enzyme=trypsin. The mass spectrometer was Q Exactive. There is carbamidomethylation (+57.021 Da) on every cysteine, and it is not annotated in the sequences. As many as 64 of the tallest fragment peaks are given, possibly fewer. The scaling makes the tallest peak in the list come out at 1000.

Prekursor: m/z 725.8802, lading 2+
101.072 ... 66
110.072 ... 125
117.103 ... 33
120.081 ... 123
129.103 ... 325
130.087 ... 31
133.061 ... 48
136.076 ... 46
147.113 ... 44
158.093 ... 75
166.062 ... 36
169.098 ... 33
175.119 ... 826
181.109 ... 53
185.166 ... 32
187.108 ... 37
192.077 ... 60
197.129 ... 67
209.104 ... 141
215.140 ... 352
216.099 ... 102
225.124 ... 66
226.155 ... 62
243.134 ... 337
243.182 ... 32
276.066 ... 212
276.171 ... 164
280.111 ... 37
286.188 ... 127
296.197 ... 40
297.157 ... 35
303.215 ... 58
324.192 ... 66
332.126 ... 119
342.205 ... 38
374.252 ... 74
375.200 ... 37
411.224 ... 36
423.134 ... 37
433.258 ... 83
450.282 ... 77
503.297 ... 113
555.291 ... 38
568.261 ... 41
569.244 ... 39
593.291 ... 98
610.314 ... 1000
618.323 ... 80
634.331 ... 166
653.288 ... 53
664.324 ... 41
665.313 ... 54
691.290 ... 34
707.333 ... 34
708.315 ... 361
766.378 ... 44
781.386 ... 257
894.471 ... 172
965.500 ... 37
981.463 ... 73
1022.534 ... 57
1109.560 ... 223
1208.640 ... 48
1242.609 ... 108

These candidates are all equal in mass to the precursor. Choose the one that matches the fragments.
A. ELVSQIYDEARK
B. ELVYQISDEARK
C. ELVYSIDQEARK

It is A, ELVSQIYDEARK. The b and y ions that match come to 13 for A, 10 for B and 9 for C.

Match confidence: very high
Assignments: Imm-Q (101.07), y1-H2O (129.10), y1-NH3 (130.09), Imm-Y (136.08), y1 (147.11), a2 (215.14), b2-H2O (225.12), b2 (243.13), y2-NH3 (286.19), y2 (303.22), b3-H2O (324.19), b3 (342.21), y3 (374.25), b4-H2O (411.22), y4 (503.30), y9 2+ (555.29), y5 (618.32), y6 (781.39), y7 (894.47), y8 (1022.53), y9 (1109.56), y10 (1208.64)